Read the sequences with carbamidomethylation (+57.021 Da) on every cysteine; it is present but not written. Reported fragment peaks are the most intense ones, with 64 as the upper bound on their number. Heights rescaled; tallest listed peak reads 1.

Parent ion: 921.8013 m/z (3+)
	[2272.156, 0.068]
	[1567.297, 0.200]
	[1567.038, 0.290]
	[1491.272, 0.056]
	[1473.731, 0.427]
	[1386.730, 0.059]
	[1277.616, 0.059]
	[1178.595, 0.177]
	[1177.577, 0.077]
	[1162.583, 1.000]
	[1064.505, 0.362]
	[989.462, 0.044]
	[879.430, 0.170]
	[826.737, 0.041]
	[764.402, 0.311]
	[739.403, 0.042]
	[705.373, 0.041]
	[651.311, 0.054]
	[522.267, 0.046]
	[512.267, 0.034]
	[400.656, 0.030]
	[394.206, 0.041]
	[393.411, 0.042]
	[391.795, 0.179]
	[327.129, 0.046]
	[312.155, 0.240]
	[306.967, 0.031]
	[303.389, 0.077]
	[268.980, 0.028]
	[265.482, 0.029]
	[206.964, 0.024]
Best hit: LGHDVELQDGILPVDPSVDGQLYQR
Match probability: 0.90
Formula: C121H191N33O41; Precursor error: -2.0 ppm; Intensity explained: 65%; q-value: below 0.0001
Assignments:
* 879.430 = y7
* 1162.583 = y10 +PSV
* 1277.616 = y11 +D
* 1473.731 = y13 +PV
* 522.267 = b5
* 651.311 = b6 +E
* 764.402 = b7 +L
* 1064.505 = b10 +QDG
* 1177.577 = b11 +I
* 989.462 = b9-H2O
* 312.155 = internal PVD

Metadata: The sample material stems from Schistosoma mansoni. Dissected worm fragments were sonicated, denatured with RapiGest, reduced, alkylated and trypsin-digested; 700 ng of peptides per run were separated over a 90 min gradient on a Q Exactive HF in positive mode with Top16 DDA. Recorded for this sample: material: esophageal fragment of adult worm; time: adult, 45 days after mouse infection. Protease for the digest: trypsin. Recorded on Q Exactive HF.